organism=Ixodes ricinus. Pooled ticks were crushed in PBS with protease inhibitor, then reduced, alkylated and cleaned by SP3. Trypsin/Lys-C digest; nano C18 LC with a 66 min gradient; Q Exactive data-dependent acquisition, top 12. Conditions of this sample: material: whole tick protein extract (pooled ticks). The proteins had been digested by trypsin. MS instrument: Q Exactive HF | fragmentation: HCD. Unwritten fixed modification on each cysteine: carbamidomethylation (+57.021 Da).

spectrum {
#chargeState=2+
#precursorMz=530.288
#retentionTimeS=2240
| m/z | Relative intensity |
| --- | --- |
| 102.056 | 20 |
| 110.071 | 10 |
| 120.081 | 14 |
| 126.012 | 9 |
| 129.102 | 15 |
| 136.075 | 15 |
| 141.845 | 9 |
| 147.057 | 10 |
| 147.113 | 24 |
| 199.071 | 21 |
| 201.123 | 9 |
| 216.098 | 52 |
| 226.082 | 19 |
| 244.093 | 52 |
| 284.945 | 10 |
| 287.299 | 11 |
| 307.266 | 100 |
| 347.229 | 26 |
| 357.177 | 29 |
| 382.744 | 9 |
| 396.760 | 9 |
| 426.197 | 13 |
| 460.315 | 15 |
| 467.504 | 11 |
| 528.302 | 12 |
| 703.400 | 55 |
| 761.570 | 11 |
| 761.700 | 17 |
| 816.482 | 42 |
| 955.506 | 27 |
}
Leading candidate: NEINELSLK (confident)
Modifications: none
Monoisotopic mass: 1058.5608 Da
Backbone bonds with an ion: 5 of 8
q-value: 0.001
Observed mass: 1058.561 Da
Interpreted peaks:
703.40 y6+
244.09 b2+
216.10 a2+
816.48 y7+
357.18 b3+
347.23 y3+
147.11 y1+
102.06 Imm-E
226.08 b2-H2O+
129.10 y1-H2O+
460.32 y4+
201.12 int LS